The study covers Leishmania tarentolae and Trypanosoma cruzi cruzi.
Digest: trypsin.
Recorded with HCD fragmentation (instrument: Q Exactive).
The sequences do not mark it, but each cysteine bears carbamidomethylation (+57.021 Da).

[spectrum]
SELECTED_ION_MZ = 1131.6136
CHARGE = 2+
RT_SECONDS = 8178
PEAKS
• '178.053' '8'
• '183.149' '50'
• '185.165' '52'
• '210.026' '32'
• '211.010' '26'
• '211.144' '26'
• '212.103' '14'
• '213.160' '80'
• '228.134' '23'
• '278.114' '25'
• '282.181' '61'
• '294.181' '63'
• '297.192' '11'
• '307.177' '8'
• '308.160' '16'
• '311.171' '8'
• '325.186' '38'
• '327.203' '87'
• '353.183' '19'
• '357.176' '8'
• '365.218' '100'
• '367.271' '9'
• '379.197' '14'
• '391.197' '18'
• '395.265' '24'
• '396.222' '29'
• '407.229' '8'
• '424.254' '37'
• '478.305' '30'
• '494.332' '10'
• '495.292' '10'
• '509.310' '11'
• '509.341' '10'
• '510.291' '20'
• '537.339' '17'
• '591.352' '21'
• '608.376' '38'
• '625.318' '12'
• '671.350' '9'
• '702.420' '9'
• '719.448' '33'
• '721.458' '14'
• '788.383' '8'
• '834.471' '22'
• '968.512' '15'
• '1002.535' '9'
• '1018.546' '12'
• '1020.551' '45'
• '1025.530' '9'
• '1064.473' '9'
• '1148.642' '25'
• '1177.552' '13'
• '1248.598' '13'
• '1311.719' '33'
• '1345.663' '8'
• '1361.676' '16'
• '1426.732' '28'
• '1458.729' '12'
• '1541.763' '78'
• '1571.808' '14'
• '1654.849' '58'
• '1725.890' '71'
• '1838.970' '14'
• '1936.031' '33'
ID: VLNPIAIDDYKWDQLIAFK (confidence 99%)
Elemental formula: C108H164N24O29
Mass error: +1.3 ppm
Matched intensity: 80%
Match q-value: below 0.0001
Source protein: Uncharacterized protein (LtaPh_0301400, A0A640KCN9)
Protein positions: 276-294
Protein's organism: Leishmania tarentolae
Precursor neutral mass: 2261.213 Da
Matched peaks: internal PI-CO at 183.149, a2 at 185.165, internal PI at 211.144, internal NP at 212.103, b2 at 213.160, internal LN at 228.134, internal PIA at 282.181, y2 at 294.181, internal LNP at 325.186, b3 at 327.203, internal DQL at 357.176, y3 at 365.218, internal PIAI at 395.265, internal NPIA at 396.222, b4-NH3 at 407.229, b4 at 424.254, y4 at 478.305, a5 at 509.341, internal PIAID at 510.291, b5 at 537.339, b6-NH3 at 591.352, b6 at 608.376, internal PIAIDD at 625.318, y6-NH3 at 702.420, y6 at 719.448, b7 at 721.458, y7 at 834.471, y16^2 at 968.512, y8-H2O at 1002.535, y8 at 1020.551, y17^2 at 1025.530, y9 at 1148.642, y10 at 1311.719, y11 at 1426.732, y12 at 1541.763, y13 at 1654.849, y14 at 1725.890, y15 at 1838.970, y16 at 1936.031